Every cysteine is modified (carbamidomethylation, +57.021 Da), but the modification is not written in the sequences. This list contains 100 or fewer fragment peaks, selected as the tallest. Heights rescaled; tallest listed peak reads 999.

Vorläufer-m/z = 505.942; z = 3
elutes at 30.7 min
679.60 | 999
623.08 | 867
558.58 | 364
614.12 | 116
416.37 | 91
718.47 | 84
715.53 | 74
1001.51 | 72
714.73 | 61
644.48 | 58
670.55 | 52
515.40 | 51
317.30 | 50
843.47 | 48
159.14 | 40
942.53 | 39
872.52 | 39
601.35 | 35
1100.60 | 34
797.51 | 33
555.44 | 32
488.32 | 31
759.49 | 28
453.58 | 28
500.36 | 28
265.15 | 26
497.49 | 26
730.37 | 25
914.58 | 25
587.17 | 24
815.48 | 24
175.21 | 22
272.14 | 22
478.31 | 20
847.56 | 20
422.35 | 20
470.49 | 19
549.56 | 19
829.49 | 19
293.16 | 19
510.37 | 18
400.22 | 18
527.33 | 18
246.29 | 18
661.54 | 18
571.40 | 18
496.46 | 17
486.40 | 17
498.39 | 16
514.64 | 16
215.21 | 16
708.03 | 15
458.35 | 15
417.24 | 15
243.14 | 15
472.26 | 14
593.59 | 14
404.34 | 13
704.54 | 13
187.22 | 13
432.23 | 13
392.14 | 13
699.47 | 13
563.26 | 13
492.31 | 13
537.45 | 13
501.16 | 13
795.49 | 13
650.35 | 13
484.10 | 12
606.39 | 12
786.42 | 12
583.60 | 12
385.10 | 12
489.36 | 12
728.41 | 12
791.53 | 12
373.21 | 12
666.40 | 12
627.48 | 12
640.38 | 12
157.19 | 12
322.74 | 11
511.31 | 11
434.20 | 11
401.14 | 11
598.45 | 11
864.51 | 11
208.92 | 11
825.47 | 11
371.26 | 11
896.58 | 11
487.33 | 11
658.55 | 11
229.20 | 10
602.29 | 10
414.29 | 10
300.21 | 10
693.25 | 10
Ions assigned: 175.21 is y1, 317.30 is y3, 416.37 is y4, 515.40 is y5, 759.49 is y7, 558.58 is y10++, 623.08 is y11++, 679.60 is y12++, 159.14 is b2, 272.14 is b3, 488.32 is b5, 1001.51 is b9, 1100.60 is b10, 614.12 is y11-H2O++, 670.55 is y12-H2O++, 417.24 is y4 isotope, 489.36 is b5 isotope
Likeliest peptide: SAIESRLDEVVAAR, probability 99%
Modifications: none; Theoretical neutral mass: 1514.8053 Da; Explained intensity: 64%; Order not shown by the fragments: S1-A2, R6-L7, D8-E9

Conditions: Conditions of this sample: run type: fraction series; organism: Candidatus Nanohaloarchaeum antarcticus with Halorubrum lacusprofundi (enrichment co-culture); material: cells (whole cell protein extract); extract: SDS-PAGE gel slice, in-gel trypsin digest; fraction: gel slice 52-95 kDa. Digestion enzyme: trypsin. Which instrument? Orbitrap Fusion Lumos. Expect fragment mass errors of up to 0.5 m/z.